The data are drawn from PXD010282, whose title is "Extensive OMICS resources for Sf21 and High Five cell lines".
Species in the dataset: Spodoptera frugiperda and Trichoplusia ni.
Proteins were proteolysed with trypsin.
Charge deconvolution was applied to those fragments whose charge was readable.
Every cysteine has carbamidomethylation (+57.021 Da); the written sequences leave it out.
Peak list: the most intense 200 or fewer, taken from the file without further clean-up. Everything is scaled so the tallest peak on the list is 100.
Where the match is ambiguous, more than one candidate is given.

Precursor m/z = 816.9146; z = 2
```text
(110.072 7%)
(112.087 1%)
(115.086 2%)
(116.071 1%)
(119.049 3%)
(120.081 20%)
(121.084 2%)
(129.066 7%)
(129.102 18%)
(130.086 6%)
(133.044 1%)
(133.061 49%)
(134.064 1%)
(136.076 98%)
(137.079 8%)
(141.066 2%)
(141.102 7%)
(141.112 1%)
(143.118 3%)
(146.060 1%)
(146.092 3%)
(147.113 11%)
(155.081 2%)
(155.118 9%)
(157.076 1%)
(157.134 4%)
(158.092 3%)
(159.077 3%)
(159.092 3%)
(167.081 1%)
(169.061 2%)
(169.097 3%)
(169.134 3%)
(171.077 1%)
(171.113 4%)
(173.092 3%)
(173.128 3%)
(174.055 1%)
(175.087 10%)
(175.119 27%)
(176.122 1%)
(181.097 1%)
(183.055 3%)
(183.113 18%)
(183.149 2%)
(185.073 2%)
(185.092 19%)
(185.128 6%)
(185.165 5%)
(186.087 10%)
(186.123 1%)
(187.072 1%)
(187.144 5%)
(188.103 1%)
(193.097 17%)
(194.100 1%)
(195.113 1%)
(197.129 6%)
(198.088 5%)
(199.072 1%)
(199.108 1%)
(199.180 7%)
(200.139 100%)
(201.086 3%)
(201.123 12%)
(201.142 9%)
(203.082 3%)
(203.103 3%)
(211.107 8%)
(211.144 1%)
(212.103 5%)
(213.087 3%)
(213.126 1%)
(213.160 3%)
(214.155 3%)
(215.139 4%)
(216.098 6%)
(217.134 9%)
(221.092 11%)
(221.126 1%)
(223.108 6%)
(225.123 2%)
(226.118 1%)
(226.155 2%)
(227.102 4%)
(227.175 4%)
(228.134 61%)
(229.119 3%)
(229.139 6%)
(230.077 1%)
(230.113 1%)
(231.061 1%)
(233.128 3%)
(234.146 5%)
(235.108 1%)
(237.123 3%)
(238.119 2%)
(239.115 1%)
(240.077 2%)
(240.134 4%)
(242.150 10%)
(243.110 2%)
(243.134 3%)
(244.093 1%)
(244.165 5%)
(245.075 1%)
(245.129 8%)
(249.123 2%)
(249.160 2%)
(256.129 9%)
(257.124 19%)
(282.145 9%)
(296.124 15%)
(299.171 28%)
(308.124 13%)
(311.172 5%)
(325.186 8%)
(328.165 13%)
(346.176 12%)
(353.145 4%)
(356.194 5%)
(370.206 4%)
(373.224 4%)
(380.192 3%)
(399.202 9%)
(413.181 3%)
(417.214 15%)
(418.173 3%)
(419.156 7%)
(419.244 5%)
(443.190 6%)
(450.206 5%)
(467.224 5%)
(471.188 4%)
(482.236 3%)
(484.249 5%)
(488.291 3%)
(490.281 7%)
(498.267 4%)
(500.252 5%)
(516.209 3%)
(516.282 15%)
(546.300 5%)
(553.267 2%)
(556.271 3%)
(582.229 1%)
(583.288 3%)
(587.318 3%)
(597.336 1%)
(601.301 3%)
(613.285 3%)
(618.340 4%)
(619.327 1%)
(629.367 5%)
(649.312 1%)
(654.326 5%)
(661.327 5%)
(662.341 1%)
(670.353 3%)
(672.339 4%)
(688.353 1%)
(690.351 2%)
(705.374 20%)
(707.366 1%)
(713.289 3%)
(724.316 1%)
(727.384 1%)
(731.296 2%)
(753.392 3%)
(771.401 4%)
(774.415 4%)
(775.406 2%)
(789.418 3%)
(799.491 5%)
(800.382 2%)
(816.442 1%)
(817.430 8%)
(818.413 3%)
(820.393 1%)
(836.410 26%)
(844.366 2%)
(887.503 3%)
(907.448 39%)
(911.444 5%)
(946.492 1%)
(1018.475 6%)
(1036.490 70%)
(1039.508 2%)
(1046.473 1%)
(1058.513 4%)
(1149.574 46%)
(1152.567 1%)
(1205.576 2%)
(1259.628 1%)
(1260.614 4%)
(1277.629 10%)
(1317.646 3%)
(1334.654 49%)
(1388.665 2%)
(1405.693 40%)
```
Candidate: NIAGQIEAMSQAMIR (99%)
Mods: none | Monoisotopic mass: 1631.8123 Da | Error: +1.4 ppm | Backbone bonds with an ion: 12 of 14 | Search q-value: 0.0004 | Observed mass: 1631.815 Da
Fragment assignments:
200.139 a2
1036.490 y9
228.134 b2
1334.654 y12
1149.574 y10
1405.693 y13
907.448 y8
299.171 b3
175.119 y1
836.410 y7
705.374 y6
257.124 int. AGQ
242.150 int. QI
1277.629 y11
186.087 int. GQ
201.142 a2 iso1
282.145 b3-17
211.107 b2-17
129.066 int. AG
490.281 y4
419.156 int. EAMS
229.139 b2 iso1
216.098 int. SQ
185.128 int. IA
1018.475 y9-18
484.249 b5
419.244 y3
467.224 b5-17
356.194 b4
198.088 int. SQ-18
618.340 y5
157.134 int. IA-28
1260.614 y11-17
370.206 int. IAGQ
215.139 int. IE-28
243.134 int. IE
214.155 int. QI-28
418.173 int. AMSQ
173.092 int. EA-28
158.092 y1-17
201.086 int. EA
1388.665 y13-17
225.123 int. IE-18
597.336 b6
176.122 y1 iso1
188.103 int. SQ-28
1259.628 y11-18
112.087 imm(R-17)